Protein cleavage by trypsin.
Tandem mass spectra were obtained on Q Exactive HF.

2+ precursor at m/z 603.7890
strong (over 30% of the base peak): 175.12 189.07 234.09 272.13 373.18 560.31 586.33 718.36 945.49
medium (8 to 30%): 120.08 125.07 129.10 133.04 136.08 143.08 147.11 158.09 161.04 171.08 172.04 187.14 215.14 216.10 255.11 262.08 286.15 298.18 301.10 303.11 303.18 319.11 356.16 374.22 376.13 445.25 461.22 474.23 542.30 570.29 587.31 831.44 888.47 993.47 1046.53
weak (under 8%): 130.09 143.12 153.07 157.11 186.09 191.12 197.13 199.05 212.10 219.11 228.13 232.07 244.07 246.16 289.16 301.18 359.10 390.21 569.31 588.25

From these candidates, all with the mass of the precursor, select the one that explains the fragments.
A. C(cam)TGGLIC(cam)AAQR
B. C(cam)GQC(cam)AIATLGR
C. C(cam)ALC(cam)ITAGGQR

Choice A, C(cam)TGGLIC(cam)AAQR.

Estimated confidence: 0.99
What each peak is: 175.12 -> y1, 303.18 -> y2, 374.22 -> y3, 445.25 -> y4, 718.36 -> y6, 831.44 -> y7, 888.47 -> y8, 945.49 -> y9, 1046.53 -> y10, 262.08 -> b2, 319.11 -> b3, 376.13 -> b4, 157.11 -> y1-18, 158.09 -> y1-17, 286.15 -> y2-17, 588.25 -> y5-17, 244.07 -> b2-18, 301.10 -> b3-18, 133.04 -> a1, 234.09 -> a2, 143.08 -> AA internal, 216.10 -> TGG internal, 228.13 -> GGL internal, 232.07 -> C(cam)A internal, 303.11 -> C(cam)AA internal